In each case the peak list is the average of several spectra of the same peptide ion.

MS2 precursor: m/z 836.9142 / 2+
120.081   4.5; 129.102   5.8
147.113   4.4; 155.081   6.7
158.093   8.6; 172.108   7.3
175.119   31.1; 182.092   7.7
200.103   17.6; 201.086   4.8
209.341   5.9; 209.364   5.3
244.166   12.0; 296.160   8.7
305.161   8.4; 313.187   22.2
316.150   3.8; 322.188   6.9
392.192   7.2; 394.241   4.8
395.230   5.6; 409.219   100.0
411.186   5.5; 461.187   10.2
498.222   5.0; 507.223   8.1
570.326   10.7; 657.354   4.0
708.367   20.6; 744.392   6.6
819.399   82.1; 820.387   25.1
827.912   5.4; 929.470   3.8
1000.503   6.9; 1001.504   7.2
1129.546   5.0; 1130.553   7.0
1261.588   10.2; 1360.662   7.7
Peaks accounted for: 129.102 y_1-H2O, 147.113 y_1, 172.108 a_2, 182.092 b_2-H2O, 200.103 b_2, 244.166 y_2, 296.160 b_3-NH3, 313.187 b_3, 394.241 b_4-H2O, 395.230 b_4-NH3, 570.326 y_6, 657.354 y_7, 744.392 y_8, 827.912 p-H2O^2, 929.470 b_9, 1001.504 y_11, 1130.553 y_12, 1261.588 y_13, 1360.662 y_14
Likeliest peptide: QAIVMEAN[+0.9840]ASSPTGAPK (high)
Calculated monoisotopic mass: 1671.8138 Da; Explained intensity: 31%; Order not fixed by the main ion series: Q1-A2, A7-A9, P12-A15

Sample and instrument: This sample is of Escherichia coli origin. Dissociation method: HCD.